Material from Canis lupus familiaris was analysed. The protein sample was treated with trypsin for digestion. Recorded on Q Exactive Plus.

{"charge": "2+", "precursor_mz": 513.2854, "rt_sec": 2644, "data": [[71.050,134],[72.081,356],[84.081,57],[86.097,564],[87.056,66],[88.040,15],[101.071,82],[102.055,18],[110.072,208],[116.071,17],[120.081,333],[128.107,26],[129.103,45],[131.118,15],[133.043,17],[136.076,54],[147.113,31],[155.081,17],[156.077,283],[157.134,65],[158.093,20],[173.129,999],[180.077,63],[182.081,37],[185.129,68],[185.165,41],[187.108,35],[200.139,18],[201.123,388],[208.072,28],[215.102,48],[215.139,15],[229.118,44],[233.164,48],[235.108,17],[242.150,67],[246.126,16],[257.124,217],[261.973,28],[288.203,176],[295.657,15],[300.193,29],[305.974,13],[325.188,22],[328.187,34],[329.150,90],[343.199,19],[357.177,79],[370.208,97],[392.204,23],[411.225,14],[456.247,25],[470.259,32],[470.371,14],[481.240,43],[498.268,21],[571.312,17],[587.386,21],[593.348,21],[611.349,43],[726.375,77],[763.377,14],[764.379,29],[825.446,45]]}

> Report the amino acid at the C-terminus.
Residue: histidine (H).

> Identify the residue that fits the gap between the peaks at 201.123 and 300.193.
Observed difference: 99.070. Matching residue: valine (V). Residue mass: 99.068.

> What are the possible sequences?
SLVDLQLTH
Conf.: 99%
Competing matches: nothing close

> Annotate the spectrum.
72.081: imm V, 86.097: imm L/I, 88.040: imm D, 101.071: imm Q, 110.072: imm H, 156.077: y1, 173.129: a2, 187.108: int VD-CO, 201.123: b2, 215.102: int VD, 215.139: int LT, 229.118: int DL, 242.150: int LQ, 257.124: y2, 300.193: b3, 325.188: int QLT-H2O, 328.187: int LVD, 343.199: int QLT, 357.177: int DLQ, 370.208: y3, 456.247: int VDLQ, 470.259: int DLQL, 481.240: y4-NH3, 498.268: y4, 611.349: y5, 726.375: y6, 825.446: y7